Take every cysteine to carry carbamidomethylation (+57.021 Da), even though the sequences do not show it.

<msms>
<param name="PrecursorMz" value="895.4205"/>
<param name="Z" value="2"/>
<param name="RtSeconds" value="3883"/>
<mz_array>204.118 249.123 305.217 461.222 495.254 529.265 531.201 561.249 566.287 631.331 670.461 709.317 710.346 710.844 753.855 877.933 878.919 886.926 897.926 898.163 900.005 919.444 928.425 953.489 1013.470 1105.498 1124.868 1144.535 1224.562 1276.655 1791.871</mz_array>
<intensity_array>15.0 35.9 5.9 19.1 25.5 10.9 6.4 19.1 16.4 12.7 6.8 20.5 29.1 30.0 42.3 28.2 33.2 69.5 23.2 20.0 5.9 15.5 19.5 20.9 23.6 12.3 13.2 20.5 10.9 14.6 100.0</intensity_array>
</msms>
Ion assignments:
566.29  y5
1013.47  y9
249.12  b2
1224.56  b12
1105.50  b11-H2O
886.93  p-NH3^2+
Potential peptides:
#1 TFGTAGLENTMTTFNGK: toss-up, 60%
Measured neutral mass: 1788.826 Da

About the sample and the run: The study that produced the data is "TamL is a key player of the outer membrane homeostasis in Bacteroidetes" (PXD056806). The origin of the sample is Flavobacterium johnsoniae. Sample conditions: medium: CYE medium. The sample was digested using trypsin. Run on timsTOF Pro.